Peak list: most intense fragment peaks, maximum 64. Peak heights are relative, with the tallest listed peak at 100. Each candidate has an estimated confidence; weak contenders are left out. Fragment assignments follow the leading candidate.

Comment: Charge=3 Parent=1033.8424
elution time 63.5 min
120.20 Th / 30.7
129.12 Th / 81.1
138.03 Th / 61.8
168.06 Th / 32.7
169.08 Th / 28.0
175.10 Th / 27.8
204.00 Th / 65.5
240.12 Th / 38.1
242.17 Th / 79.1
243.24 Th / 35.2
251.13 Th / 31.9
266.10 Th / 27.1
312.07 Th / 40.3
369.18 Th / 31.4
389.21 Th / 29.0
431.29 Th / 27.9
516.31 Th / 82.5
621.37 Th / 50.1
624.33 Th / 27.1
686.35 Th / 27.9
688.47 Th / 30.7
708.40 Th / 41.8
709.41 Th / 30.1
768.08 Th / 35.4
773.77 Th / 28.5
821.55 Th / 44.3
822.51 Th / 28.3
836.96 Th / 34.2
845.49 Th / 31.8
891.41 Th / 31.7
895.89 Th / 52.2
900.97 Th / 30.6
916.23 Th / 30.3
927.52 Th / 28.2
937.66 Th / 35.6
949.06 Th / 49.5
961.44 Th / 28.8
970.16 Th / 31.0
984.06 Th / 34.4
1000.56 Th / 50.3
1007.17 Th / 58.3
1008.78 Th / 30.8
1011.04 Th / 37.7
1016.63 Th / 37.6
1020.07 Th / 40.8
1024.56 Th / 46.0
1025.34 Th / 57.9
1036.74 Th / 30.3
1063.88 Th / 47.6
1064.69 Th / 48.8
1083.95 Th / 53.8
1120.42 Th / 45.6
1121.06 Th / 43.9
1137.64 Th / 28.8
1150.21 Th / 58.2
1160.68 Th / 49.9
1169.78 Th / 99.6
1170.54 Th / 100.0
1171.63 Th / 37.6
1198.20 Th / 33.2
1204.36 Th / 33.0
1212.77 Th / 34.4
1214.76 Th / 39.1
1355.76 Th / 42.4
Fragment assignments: y1 at 175.10, y2 at 312.07, y5 at 621.37, y6 at 708.40, y7 at 821.55, y9 at 1064.69, y12 at 1355.76, y18²⁺ at 1007.17, y19²⁺ at 1063.88, y20²⁺ at 1120.42, b2 at 242.17, b16²⁺ at 900.97, imm(F) at 120.20, y7+i at 822.51
Peptide: LQETSN(deam)WLLSQQQADGSFQDLSPVIHR at M+1
Assignment confidence: low
Alternatives: LQ(deam)ETSN(deam)WLLSQQQADGSFQDLSPVIHR, very low
Neutral mass: 3098.505 Da (M+1 peak)

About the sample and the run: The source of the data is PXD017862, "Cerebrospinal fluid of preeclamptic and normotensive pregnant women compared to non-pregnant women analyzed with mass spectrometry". This sample is of Homo sapiens origin. Sample conditions: material: cerebrospinal fluid; clinical group: non-pregnant. Digestion of the proteins employed trypsin. MS instrument: Orbitrap Fusion Lumos | fragmentation: HCD. MS2 resolution: low (0.5 m/z tolerance).